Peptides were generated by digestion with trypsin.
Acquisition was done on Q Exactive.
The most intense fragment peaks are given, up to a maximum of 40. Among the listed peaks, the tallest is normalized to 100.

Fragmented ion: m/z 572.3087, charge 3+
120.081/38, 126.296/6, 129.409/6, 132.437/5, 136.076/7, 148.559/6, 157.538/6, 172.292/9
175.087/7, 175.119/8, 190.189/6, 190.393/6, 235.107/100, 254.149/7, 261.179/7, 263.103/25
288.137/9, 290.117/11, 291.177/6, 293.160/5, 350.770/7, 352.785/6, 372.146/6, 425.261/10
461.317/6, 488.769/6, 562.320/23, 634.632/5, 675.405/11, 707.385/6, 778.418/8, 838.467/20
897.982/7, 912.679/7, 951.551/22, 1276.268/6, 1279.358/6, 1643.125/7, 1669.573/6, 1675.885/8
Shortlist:
* DFLTGMVLYLHHLR	secure
Chemical formula: C80H123N21O19S
Monoisotopic mass: 1713.9025 Da
Cleavages seen: 7 of 13
Order not shown by the fragments: D1-F2, L3-V7, H12-L13
Matched peaks: Imm-F 120.08, Imm-Y 136.08, y1 175.12, a2 235.11, b2 263.10, GMV internal 288.14, TGM internal 290.12, y3 425.26, y4 562.32, y5 675.41, y6 838.47, y7 951.55